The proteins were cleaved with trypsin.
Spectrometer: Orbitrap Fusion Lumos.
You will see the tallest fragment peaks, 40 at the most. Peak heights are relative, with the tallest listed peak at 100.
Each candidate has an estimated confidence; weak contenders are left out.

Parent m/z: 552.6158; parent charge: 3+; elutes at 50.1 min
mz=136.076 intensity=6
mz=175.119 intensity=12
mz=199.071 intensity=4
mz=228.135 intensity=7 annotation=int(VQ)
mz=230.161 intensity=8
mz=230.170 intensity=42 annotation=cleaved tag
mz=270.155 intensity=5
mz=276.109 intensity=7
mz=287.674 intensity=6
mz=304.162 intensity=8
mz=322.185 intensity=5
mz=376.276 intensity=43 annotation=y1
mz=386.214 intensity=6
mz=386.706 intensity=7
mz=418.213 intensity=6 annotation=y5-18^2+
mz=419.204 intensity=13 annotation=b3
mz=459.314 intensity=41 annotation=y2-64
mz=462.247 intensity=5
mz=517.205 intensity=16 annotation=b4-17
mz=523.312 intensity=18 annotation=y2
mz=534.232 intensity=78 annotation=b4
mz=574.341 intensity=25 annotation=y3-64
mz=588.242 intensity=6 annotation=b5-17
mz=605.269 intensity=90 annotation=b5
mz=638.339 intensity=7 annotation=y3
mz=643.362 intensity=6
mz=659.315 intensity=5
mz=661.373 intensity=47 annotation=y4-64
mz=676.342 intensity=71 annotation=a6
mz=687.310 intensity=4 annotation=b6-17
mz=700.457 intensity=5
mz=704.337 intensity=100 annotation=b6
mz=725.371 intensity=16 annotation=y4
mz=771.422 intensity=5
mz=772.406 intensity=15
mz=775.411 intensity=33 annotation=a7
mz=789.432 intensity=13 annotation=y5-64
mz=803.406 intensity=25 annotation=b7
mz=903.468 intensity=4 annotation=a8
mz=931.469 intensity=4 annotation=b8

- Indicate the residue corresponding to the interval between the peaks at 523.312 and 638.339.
  gap=115.027; residue=aspartate (D); residue mass=115.027

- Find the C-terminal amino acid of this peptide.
  K = lysine.

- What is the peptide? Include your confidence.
  RFDDAVVQSDM[Oxidation]K[TMT6plex] (prob. 0.99)

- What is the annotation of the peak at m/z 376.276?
  At m/z 376.276: y1, corresponding to the last residue (K), charge 1+.

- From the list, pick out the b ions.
  b3, b4, b5, b6, b7 and b8.

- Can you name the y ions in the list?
  y1, y2, y3 and y4.

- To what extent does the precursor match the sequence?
  Taking 552.6135 as the calculated m/z, the error equals +4.1 ppm.